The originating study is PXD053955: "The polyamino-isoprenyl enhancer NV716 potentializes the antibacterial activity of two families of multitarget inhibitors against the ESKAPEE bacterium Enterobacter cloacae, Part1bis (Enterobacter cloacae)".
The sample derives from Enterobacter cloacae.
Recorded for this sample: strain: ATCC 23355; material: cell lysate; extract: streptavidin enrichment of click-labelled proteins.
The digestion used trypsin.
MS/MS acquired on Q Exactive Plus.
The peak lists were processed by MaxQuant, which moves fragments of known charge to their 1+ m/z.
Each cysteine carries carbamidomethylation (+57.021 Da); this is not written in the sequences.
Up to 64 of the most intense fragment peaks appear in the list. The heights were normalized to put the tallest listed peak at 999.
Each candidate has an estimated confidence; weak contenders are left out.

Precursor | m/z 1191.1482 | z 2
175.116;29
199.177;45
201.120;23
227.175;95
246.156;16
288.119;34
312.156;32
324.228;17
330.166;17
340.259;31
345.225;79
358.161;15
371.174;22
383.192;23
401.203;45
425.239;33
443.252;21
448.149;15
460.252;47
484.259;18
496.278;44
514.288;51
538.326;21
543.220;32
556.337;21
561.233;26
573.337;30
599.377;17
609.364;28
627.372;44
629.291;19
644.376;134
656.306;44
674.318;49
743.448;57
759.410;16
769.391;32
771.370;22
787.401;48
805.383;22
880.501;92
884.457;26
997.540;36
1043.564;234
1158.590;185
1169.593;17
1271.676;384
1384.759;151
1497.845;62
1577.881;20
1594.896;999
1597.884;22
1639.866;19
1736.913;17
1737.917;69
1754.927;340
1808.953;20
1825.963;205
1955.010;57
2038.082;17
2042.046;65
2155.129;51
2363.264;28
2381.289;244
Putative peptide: LLLSEACPLILDYHVALDVAR
Certainty: 99%
Runners-up: nothing close
PTMs: only the fixed ones
Molecular formula: C108H177N27O31S
Calculated mass: 2380.2825 Da
Matched intensity: 88%
Bonds covered: 18 of 20
Taxon: Enterobacter cloacae
Neutral mass: 2380.282 Da
Stretches of unproven order: A20-R21
Matched peaks: 246.16 is y_2, 345.23 is y_3, 460.25 is y_4, 573.34 is y_5, 644.38 is y_6, 743.45 is y_7, 880.50 is y_8, 1043.56 is y_9, 1158.59 is y_10, 1271.68 is y_11, 1384.76 is y_12, 1497.85 is y_13, 1594.90 is y_14, 1754.93 is y_15, 1825.96 is y_16, 1955.01 is y_17, 2042.05 is y_18, 2155.13 is y_19, 227.18 is b_2, 340.26 is b_3, 556.34 is b_5, 627.37 is b_6, 787.40 is b_7, 884.46 is b_8, 997.54 is b_9, 1737.92 is b_15, 1808.95 is b_16, 1577.88 is y_14-NH3, 1736.91 is y_15-H2O, 538.33 is b_5-H2O, 609.36 is b_6-H2O, 769.39 is b_7-H2O, 599.38 is a_6, 759.41 is a_7, 2381.29 is precursor, 288.12 is internal SEA, 312.16 is internal LSE-H2O, 324.23 is internal PLI, 330.17 is internal LSE, 371.17 is internal CPL, 401.20 is internal LSEA, 443.25 is internal LLSE, 448.15 is internal SEAC, 484.26 is internal CPLI